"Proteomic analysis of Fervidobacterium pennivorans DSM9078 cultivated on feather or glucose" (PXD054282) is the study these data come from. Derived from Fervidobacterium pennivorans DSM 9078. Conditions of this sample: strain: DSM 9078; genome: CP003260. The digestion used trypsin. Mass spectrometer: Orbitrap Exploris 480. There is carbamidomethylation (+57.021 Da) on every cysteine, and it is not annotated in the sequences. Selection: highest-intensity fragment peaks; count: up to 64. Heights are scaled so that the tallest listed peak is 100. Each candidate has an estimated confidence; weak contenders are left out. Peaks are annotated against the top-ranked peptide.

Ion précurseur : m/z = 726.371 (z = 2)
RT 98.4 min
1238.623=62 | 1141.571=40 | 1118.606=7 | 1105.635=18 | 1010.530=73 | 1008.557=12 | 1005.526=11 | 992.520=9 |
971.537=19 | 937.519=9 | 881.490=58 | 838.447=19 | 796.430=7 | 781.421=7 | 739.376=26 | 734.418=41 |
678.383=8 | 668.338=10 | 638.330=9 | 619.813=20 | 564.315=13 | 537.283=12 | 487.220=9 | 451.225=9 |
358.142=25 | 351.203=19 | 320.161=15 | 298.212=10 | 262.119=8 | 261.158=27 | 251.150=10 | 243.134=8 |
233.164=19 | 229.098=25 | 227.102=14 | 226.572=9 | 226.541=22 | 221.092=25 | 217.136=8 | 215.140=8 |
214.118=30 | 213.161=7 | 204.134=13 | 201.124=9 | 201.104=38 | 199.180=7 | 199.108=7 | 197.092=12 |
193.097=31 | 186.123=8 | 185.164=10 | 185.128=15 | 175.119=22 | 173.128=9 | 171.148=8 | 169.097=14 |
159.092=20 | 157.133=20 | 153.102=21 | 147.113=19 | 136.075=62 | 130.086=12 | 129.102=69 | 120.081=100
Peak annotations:
imm(F): 120.081
y1+: 175.119
a2+: 186.123
b2-NH3+: 197.092
b2+: 214.118
int PME: 358.142
y3+: 451.225
y4+: 564.315
y10++: 619.813
y6+: 734.418
y7+: 881.490
y8-H2O+: 992.520
y8+: 1010.530
y9+: 1141.571
y10+: 1238.623
Putative peptide: VNPMEFGLLFER (99%)
PTMs: none
Monoisotopic mass: 1450.7279 Da
Share of listed intensity explained: 40%
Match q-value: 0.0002
Protein: DNA-directed DNA polymerase (Ferpe_1094, H9UCF6)
Protein's organism: Fervidobacterium pennivorans
Order taken from the database: V1-N2, G7-L8, F10-E11
Another precursor seems to contribute: GYVIELSKDYAVVTTWFGK, charge 3, m/z 726.05; its peaks: y1+ 147.113, y2+ 204.134, b2+ 221.092, b3+ 320.161, y3+ 351.203, y4+ 537.283, y5+ 638.330, y6+ 739.376, y7+ 838.447, y8+ 937.519, b9+ 1005.526, y9+ 1008.557